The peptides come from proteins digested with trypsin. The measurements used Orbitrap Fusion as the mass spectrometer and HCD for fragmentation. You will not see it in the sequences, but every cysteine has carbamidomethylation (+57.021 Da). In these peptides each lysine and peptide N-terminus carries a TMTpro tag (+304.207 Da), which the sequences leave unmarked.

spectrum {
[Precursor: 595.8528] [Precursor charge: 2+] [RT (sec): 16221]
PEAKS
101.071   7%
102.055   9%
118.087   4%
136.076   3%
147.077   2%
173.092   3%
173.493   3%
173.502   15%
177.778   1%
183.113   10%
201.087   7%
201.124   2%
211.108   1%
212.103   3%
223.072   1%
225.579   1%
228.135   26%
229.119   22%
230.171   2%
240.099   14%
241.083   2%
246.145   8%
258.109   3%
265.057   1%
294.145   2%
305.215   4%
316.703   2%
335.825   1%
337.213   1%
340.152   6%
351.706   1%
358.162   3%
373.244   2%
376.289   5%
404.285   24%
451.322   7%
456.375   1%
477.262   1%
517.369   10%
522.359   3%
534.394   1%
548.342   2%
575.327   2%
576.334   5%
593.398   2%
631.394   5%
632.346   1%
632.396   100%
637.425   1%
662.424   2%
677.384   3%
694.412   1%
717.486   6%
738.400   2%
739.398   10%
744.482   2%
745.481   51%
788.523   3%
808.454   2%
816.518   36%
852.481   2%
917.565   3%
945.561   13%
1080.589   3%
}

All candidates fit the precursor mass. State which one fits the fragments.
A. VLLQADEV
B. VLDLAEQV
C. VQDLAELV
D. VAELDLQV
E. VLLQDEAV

B fits best. Series b and y, matched ions: 3 for A, 8 for B, 2 for C, 4 for D and 3 for E.

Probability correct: 99%
Ion assignments:
- b3, 632.396
- b4, 745.481
- b5, 816.518
- y2-H2O, 228.135
- b1, 404.285
- y2-NH3, 229.119
- int. EQ-H2O, 240.099
- b6, 945.561
- b2, 517.369
- immonium E, 102.055
- y2, 246.145
- int. AE, 201.087
- immonium Q, 101.071
- a4, 717.486
- a1, 376.289
- y1, 118.087
- whole tag, 305.215
- int. EQ, 258.109
- a6, 917.565
- int. AE-CO, 173.092
- y3-NH3, 358.162
- a5, 788.523